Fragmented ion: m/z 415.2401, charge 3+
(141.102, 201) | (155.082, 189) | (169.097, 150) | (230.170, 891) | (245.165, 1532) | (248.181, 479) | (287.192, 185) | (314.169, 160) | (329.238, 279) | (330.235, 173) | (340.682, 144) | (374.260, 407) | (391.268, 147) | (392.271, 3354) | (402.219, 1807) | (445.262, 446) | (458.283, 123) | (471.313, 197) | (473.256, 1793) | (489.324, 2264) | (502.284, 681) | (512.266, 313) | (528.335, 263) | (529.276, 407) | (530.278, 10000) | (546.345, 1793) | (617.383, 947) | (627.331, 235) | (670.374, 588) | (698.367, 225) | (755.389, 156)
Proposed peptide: [TMT6plex]-GDAGPAGP[Oxidation]K[TMT6plex] (confidence 0.90)
Modified residues: a TMT 6/10/11-plex tag on the N-terminus, oxidation on P8 and a TMT 6/10/11-plex tag on K9
Calculated mass: 1242.6974 Da
Precursor error: +0.9 ppm
Intensity explained: 81%
Cleavages seen: 7 of 8
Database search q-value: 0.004
Protein match: Collagen alpha-1(I) chain (COL1A1, P02452)
Residues: 278-286
Precursor neutral mass: 1242.698 Da
Residues the ladder does not order: P8-K9
Labelled peaks:
(141.102, 201) [int(PA-CO)] | (155.082, 189) [int(GP)] | (169.097, 150) [int(PA)] | (230.170, 891) [cleaved tag] | (245.165, 1532) [y(2)^2] | (248.181, 479) [n/a] | (287.192, 185) [b(1)] | (314.169, 160) [n/a] | (329.238, 279) [n/a] | (330.235, 173) [n/a] | (340.682, 144) [n/a] | (374.260, 407) [n/a] | (391.268, 147) [n/a] | (392.271, 3354) [n/a] | (402.219, 1807) [b(2)] | (445.262, 446) [a(3)] | (458.283, 123) [n/a] | (471.313, 197) [y(2)-H2O] | (473.256, 1793) [b(3)] | (489.324, 2264) [y(2)] | (502.284, 681) [a(4)] | (512.266, 313) [b(4)-H2O] | (528.335, 263) [y(3)-H2O] | (529.276, 407) [n/a] | (530.278, 10000) [b(4)] | (546.345, 1793) [y(3)] | (617.383, 947) [y(4)] | (627.331, 235) [b(5)] | (670.374, 588) [a(6)] | (698.367, 225) [b(6)] | (755.389, 156) [b(7)]

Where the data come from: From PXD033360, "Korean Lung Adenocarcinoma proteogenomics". The analysed material came from Homo sapiens. Sample conditions: material: lung tissue; clinical group: never-smoker lung adenocarcinoma without EGFR or ALK alteration; extract: tryptic peptides, high-pH reversed-phase fraction, global proteome; fraction: 7. The protease here was trypsin. How were the spectra acquired? On Q Exactive, using HCD.